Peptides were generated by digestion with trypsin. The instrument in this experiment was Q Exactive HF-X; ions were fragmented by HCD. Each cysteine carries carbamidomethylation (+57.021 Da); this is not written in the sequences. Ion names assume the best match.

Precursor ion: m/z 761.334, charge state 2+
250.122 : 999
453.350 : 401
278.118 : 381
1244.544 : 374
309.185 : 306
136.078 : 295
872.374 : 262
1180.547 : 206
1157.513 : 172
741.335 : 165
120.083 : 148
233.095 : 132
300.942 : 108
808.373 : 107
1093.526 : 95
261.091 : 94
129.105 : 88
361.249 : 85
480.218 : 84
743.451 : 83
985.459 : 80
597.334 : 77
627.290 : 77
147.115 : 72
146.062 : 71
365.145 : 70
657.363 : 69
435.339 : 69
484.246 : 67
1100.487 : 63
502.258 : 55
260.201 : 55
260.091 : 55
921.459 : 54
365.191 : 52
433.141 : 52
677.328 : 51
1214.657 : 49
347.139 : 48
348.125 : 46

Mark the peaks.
{"y1": 147.115, "y3": 365.191, "y4": 480.218, "y5": 627.290, "y6": 741.335, "y7": 872.374, "y8": 985.459, "y9": 1100.487, "y10": 1157.513, "y11": 1244.544, "b2": 278.118, "b3": 365.145, "y1-H2O": 129.105, "y7-CH4SO": 808.373, "y8-CH4SO": 921.459, "y11-CH4SO": 1180.547, "b2-NH3": 261.091, "b3-H2O": 347.139, "b3-NH3": 348.125, "a2": 250.122, "internal SGD": 260.091, "imm(F)": 120.083, "imm(Y)": 136.078}

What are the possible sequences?
NYSGDIMNFDM[Oxidation]AK
Reliability: 99%

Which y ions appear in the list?
y1, y3, y4, y5, y6, y7, y8, y9, y10 and y11.

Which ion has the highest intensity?
You are looking at a2 at m/z 250.122, which corresponds to the first 2 residues (NY), charge 1+, minus CO.

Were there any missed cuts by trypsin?
None.

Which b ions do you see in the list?
b2 and b3.